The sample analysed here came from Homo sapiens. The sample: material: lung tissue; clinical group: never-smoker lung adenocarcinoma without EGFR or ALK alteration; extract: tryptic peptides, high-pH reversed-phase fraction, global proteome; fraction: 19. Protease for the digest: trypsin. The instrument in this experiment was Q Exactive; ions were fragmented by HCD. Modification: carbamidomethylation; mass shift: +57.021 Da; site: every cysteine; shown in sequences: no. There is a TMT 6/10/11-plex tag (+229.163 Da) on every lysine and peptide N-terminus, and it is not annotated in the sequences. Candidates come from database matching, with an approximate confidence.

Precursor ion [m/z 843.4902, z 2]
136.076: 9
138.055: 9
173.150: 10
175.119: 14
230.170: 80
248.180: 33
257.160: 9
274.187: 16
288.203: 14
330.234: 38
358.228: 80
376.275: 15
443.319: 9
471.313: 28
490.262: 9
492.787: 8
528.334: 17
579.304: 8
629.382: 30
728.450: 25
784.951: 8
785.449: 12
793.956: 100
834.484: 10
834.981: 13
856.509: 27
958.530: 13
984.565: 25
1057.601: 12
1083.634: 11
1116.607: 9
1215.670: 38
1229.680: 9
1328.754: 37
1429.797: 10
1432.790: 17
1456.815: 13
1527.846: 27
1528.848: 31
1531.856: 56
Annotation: y2 at 274.187, y4 at 490.262, y8 at 958.530, y9 at 1057.601, y11 at 1215.670, y12 at 1328.754, b1 at 358.228, b2 at 471.313, b3 at 528.334, b4 at 629.382, b5 at 728.450, b6 at 856.509, b7 at 984.565, b8 at 1083.634, b12++ at 784.951, y2-NH3 at 257.160, a1 at 330.234, a2 at 443.319, p-H2O++ at 834.484, p-NH3++ at 834.981, intact tag at 230.170, b12++ 13C at 785.449
Interpretation: QLGTVQQVISERV
Certainty: 99%
Chemical formula: C70[13C]4H129N20[15N]O23
Calculated monoisotopic mass: 1684.9675 Da
Intensity explained: 58%
Backbone bonds with an ion: 11 of 12
Organism: Homo sapiens
Neutral mass: 1684.966 Da
Specificity: one end was not made by the enzyme
Order not shown by the fragments: S10-E11